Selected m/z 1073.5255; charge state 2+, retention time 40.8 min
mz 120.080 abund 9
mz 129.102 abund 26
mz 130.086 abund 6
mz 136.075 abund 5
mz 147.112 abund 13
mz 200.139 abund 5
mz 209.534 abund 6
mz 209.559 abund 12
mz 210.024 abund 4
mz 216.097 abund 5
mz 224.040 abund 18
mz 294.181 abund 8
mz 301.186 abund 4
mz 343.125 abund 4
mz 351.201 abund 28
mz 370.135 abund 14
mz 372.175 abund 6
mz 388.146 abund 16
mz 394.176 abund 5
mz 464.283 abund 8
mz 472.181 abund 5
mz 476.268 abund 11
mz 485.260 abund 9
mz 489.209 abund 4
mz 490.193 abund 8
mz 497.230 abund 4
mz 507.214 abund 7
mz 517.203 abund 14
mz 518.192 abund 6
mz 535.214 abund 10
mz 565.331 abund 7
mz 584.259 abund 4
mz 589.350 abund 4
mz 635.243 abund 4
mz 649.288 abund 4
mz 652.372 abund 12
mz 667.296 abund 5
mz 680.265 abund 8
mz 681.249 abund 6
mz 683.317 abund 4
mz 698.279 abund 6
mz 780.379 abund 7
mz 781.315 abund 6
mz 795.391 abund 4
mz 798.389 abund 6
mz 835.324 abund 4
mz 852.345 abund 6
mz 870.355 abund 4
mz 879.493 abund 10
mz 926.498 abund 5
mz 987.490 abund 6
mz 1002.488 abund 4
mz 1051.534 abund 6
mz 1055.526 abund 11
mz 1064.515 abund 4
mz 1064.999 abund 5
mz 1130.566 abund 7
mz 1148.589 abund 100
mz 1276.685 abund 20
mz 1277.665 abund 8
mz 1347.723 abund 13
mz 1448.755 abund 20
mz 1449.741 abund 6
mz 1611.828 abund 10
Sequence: GDNTFYTAKPGDNLSTIGFK - confident
Elemental formula: C96H144N24O32 | Calculated mass: 2145.0378 Da | Precursor mass error: -0.7 ppm | Explained intensity: 72% | Bond coverage: 15 of 19 | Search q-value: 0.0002 | Precursor neutral mass: 2145.036 Da
Explained peaks: imm F 120.08 | y1-18 129.10 | y1-17 130.09 | imm Y 136.08 | y1 147.11 | internal-AK 200.14 | internal-NT 216.10 | y2 294.18 | internal-TAK 301.19 | y3 351.20 | b4-18 370.14 | b4 388.15 | y4 464.28 | internal-PGDNL 497.23 | a5 507.21 | b5-18 517.20 | b5-17 518.19 | b5 535.21 | y5 565.33 | y6 652.37 | b6-18 680.27 | b6-17 681.25 | b6 698.28 | b7-18 781.32 | b8-18 852.35 | b8 870.36 | y8 879.49 | y18(2+) 987.49 | y10 1051.53 | prec-18(2+) 1064.52 | prec-17(2+) 1065.00 | y11-18 1130.57 | y11 1148.59 | y12 1276.69 | y13 1347.72 | y14 1448.76 | y15 1611.83

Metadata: Cleaved with trypsin. The instrument was Q Exactive HF.